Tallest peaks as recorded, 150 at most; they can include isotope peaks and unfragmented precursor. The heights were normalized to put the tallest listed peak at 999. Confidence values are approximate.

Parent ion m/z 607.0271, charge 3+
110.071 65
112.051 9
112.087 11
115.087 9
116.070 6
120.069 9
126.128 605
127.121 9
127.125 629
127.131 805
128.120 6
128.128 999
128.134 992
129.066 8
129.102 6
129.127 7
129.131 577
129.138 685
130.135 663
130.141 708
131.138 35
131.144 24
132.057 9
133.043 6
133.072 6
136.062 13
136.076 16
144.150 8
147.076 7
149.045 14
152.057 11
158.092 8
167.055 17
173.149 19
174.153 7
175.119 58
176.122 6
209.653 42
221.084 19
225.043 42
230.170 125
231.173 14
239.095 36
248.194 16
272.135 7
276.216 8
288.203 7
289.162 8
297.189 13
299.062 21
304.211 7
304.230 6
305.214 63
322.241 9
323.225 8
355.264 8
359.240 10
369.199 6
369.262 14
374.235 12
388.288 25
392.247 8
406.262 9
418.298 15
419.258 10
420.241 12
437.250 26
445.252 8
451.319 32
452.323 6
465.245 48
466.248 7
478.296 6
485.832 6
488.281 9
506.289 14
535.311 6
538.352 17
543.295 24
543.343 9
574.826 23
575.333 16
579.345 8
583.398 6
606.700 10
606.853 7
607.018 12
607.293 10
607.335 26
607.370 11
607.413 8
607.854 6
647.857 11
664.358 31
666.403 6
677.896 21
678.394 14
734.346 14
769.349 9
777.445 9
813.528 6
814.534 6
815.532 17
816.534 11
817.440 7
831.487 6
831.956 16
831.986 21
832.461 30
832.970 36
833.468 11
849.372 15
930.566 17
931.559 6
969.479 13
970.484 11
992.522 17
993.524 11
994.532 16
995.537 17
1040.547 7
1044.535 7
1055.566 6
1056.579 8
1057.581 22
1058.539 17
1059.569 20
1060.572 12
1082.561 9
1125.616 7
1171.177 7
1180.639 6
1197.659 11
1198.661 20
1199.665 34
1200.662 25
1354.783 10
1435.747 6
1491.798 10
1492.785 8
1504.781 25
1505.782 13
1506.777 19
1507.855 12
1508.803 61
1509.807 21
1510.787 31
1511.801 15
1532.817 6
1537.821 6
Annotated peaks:
y1 +R: 175.119
y2 +L: 288.203
y3 +A: 359.240
y4 +E: 488.281
y8: 969.479
y9 +I: 1082.561
b1++ +(+304.21)-K(+304.21): 369.262
b6++: 666.403
y1-NH3: 158.092
imm(H): 110.071
imm(R-NH3): 112.087
intact tag: 305.214
tag reporter: 126.128
tag reporter: 127.121
tag reporter: 127.125
tag reporter: 127.131
tag reporter: 128.128
tag reporter: 128.134
tag reporter: 129.127
tag reporter: 129.131
tag reporter: 129.138
tag reporter: 130.135
tag reporter: 130.141
tag reporter: 131.138
tag reporter: 131.144
y1 isotope: 176.122
y8 isotope: 970.484
Possible peptides:
- (+304.21)-K(+304.21)IHSQEEALR | highly likely, 90%
Modified residues: a TMTpro tag on the N-terminus and a TMTpro tag on K1 | Chemical formula: C67[13C]14H137N19[15N]4O23 | Cleavages seen: 6 of 9 | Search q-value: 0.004 | Protein: Pyridoxal kinase (PDXK, O00764) | Residues: 161-170 | Neutral mass: 1818.059 Da | Stretches of unproven order: H3-E6

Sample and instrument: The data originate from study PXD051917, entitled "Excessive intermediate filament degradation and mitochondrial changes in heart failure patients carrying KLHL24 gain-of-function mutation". Source organism: Homo sapiens. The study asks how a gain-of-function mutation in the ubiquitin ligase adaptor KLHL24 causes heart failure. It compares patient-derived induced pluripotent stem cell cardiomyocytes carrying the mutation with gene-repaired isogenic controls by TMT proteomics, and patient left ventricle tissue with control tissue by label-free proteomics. The sample was digested using trypsin. MS2 spectra: HCD, acquired on Orbitrap Exploris 480.